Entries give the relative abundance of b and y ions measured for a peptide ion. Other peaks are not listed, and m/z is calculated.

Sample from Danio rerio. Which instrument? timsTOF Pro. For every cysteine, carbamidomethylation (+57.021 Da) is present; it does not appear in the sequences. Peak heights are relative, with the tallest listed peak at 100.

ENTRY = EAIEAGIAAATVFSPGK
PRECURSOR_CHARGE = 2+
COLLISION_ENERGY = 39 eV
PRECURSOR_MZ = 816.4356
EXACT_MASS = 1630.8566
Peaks
m/z 201.087 intensiteit 27 b2+
m/z 314.171 intensiteit 28 b3+
m/z 443.214 intensiteit 12 b4+
m/z 514.251 intensiteit 17 b5+
m/z 571.272 intensiteit 34 b6+
m/z 684.356 intensiteit 18 b7+
m/z 735.404 intensiteit 5 y7+
m/z 877.478 intensiteit 13 y9+
m/z 897.468 intensiteit 13 b10+
m/z 948.515 intensiteit 100 y10+
m/z 1061.599 intensiteit 15 y11+
m/z 1189.658 intensiteit 17 y13+
m/z 1318.700 intensiteit 17 y14+

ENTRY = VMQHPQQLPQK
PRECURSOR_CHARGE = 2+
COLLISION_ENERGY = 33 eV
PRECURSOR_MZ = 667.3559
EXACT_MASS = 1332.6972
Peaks
m/z 231.116 intensiteit 26 b2+
m/z 275.171 intensiteit 26 y2+
m/z 359.175 intensiteit 15 b3+
m/z 372.224 intensiteit 100 y3+
m/z 485.308 intensiteit 38 y4+
m/z 496.234 intensiteit 63 b4+
m/z 593.286 intensiteit 28 b5+
m/z 613.367 intensiteit 12 y5+
m/z 721.345 intensiteit 18 b6+
m/z 741.425 intensiteit 12 y6+
m/z 838.478 intensiteit 58 y7+
m/z 849.404 intensiteit 16 b7+
m/z 962.488 intensiteit 25 b8+
m/z 975.537 intensiteit 20 y8+
m/z 1103.596 intensiteit 4 y9+
m/z 1187.599 intensiteit 4 b10+

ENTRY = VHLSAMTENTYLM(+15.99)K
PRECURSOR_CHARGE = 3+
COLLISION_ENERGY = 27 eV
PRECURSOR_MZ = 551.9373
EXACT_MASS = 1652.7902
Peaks
m/z 237.135 intensiteit 29 b2+
m/z 294.148 intensiteit 51 y2+
m/z 350.219 intensiteit 100 b3+
m/z 370.692 intensiteit 81 b7++
m/z 407.232 intensiteit 12 y3+
m/z 435.213 intensiteit 69 b8++
m/z 437.251 intensiteit 16 b4+
m/z 492.234 intensiteit 75 b9++
m/z 508.242 intensiteit 96 y8++
m/z 508.288 intensiteit 55 b5+
m/z 542.758 intensiteit 92 b10++
m/z 570.296 intensiteit 62 y4+
m/z 609.281 intensiteit 74 y10++
m/z 624.290 intensiteit 12 b11++
m/z 639.328 intensiteit 95 b6+
m/z 671.343 intensiteit 12 y5+
m/z 740.376 intensiteit 90 b7+
m/z 785.386 intensiteit 69 y6+
m/z 869.419 intensiteit 47 b8+
m/z 914.429 intensiteit 37 y7+
m/z 983.461 intensiteit 12 b9+

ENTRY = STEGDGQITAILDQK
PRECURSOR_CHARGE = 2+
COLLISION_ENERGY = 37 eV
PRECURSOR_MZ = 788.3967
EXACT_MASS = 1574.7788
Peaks
m/z 318.130 intensiteit 12 b3+
m/z 375.151 intensiteit 36 b4+
m/z 390.198 intensiteit 100 y3+
m/z 490.178 intensiteit 27 b5+
m/z 503.282 intensiteit 56 y4+
m/z 547.199 intensiteit 46 b6+
m/z 616.366 intensiteit 14 y5+
m/z 675.258 intensiteit 40 b7+
m/z 687.404 intensiteit 47 y6+
m/z 788.342 intensiteit 75 b8+
m/z 788.451 intensiteit 86 y7+
m/z 889.390 intensiteit 46 b9+
m/z 901.535 intensiteit 61 y8+
m/z 960.427 intensiteit 11 b10+
m/z 1029.594 intensiteit 24 y9+
m/z 1073.511 intensiteit 41 b11+
m/z 1086.615 intensiteit 31 y10+
m/z 1201.642 intensiteit 60 y11+
m/z 1258.664 intensiteit 48 y12+

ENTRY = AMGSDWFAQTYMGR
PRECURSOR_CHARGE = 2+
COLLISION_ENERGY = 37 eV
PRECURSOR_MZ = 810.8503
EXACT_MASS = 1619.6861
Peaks
m/z 232.140 intensiteit 20 y2+
m/z 260.106 intensiteit 29 b3+
m/z 347.138 intensiteit 32 b4+
m/z 363.181 intensiteit 31 y3+
m/z 462.165 intensiteit 61 b5+
m/z 526.244 intensiteit 80 y4+
m/z 627.292 intensiteit 90 y5+
m/z 648.245 intensiteit 36 b6+
m/z 755.350 intensiteit 60 y6+
m/z 795.313 intensiteit 57 b7+
m/z 826.388 intensiteit 100 y7+
m/z 866.350 intensiteit 11 b8+
m/z 973.456 intensiteit 34 y8+
m/z 994.409 intensiteit 13 b9+
m/z 1095.456 intensiteit 5 b10+
m/z 1159.535 intensiteit 12 y9+
m/z 1258.520 intensiteit 12 b11+
m/z 1274.562 intensiteit 5 y10+
m/z 1361.594 intensiteit 24 y11+
m/z 1389.560 intensiteit 19 b12+
m/z 1418.616 intensiteit 30 y12+

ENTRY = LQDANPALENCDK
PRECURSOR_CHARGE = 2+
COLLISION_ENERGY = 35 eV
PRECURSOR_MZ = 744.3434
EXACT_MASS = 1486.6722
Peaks
m/z 242.150 intensiteit 25 b2+
m/z 357.177 intensiteit 35 b3+
m/z 422.170 intensiteit 19 y3+
m/z 428.214 intensiteit 19 b4+
m/z 536.213 intensiteit 45 y4+
m/z 542.257 intensiteit 71 b5+
m/z 639.310 intensiteit 27 b6+
m/z 665.256 intensiteit 41 y5+
m/z 710.347 intensiteit 6 b7+
m/z 778.340 intensiteit 25 y6+
m/z 823.431 intensiteit 6 b8+
m/z 849.377 intensiteit 27 y7+
m/z 946.430 intensiteit 100 y8+
m/z 952.473 intensiteit 31 b9+
m/z 1060.473 intensiteit 36 y9+
m/z 1131.510 intensiteit 25 y10+
m/z 1246.537 intensiteit 25 y11+
m/z 1374.595 intensiteit 6 y12+